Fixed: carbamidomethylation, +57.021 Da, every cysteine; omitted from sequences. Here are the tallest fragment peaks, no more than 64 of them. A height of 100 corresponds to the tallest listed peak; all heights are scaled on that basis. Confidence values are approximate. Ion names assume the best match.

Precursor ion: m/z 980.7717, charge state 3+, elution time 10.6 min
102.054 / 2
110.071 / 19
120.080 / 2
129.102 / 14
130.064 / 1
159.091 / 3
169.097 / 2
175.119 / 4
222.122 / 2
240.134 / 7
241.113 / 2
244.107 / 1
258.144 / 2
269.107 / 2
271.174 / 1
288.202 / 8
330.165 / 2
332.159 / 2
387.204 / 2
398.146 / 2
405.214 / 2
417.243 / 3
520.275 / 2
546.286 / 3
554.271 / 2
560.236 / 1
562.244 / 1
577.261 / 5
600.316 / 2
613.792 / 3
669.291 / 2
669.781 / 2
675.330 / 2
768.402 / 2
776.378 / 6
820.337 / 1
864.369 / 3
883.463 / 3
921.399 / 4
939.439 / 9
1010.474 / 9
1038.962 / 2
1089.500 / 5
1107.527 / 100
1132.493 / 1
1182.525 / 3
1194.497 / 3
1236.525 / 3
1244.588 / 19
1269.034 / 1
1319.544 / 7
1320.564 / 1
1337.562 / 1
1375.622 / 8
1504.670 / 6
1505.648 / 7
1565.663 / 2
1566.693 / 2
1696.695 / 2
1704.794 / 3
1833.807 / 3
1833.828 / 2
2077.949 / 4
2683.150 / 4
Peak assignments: 175.119 y_1 +R; 288.202 y_2 +L; 417.243 y_3 +E; 546.286 y_4 +E; 675.330 y_5 +E; 776.378 y_6 +T; 939.439 y_7 +Y; 1010.474 y_8 +A; 1107.527 y_9 +P; 554.271 y_9++; 1244.588 y_10 +H; 1375.622 y_11 +M; 1504.670 y_12 +E; 1704.794 y_14 +TV; 1833.828 y_15 +E; 1038.962 y_17++ +GW; 1182.525 y_20++ +TGE; 2683.150 y_23 +FGD; 258.144 b_2 +KE; 405.214 b_3 +F; 577.261 b_5 +GD; 864.369 b_8 +TGE; 921.399 b_9 +G; 1236.525 b_11 +WE; 1337.562 b_12 +T; 669.291 b_12++; 1565.663 b_14 +VE; 1696.695 b_15 +M; 271.174 y_2-NH3; 1089.500 y_9-H2O; 613.792 y_10-H2O++; 240.134 b_2-H2O; 387.204 b_3-H2O; 560.236 b_5-NH3; 1319.544 b_12-H2O; 169.097 int(PA); 241.113 int(MH-CO); 244.107 int(GW); 269.107 int(MH); 330.165 int(ETV); 332.159 int(PAY); 398.146 int(EMH); 102.054 imm E; 110.071 imm H; 120.080 imm F; 159.091 imm W
Candidate: KEFGDTGEGWETVEMHPAYTEEELR
Est. probability: 99%
Could also be: n/a
Modifications: none; Molecular formula: C128H186N32O46S; Monoisotopic mass: 2939.2920 Da; Cleavages seen: 20 of 24; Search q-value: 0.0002; Observed mass: 2939.293 Da; Order not fixed by the main ion series: K1-E2, G4-D5, T6-E8

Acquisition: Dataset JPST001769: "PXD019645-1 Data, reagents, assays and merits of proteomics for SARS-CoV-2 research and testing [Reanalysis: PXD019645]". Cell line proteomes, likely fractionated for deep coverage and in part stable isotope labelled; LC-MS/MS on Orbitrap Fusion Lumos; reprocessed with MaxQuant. Digest: trypsin. Measurements were performed with Orbitrap Fusion Lumos as the instrument.